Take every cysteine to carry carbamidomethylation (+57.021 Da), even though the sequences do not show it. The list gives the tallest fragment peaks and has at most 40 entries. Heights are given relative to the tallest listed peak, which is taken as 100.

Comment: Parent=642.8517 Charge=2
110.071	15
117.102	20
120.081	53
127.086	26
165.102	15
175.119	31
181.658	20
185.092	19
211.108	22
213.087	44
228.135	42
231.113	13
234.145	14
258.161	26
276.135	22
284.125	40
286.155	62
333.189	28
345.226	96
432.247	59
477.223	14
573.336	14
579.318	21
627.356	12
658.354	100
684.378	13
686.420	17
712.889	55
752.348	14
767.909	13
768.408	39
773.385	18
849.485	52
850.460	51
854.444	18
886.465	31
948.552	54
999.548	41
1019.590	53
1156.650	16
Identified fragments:
175.119	y1 +R
333.189	y3 +GT
658.354	y6 +PLD
773.385	y7 +D
886.465	y8 +I
999.548	y9 +I
286.155	b2 +VW
627.356	b5 +IID
258.161	a2
Best candidate: VWIIDPLDGTR
Conf.: 99%
Mods: none | Mass error: +1.1 ppm | Share of listed intensity explained: 27% | Backbone bonds with an ion: 6 of 10 | Protein's organism: Mycobacterium tuberculosis | Measured neutral mass: 1283.689 Da | Residues whose order the peaks leave open: V1-W2, P6-D8, G9-T10
Another precursor seems to contribute: VQFQGGGPHAVYLLDGLR [z=3] - b2 228.135, y3 345.226, y5 573.336, y6 686.420, y7 849.485, y8 948.552, y9 1019.590, y10 1156.650

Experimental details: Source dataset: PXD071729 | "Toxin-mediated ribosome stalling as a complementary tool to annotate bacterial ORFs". The biological source of the sample is Mycobacterium tuberculosis H37Rv. The peptides come from proteins digested with trypsin. MS used: Orbitrap Eclipse.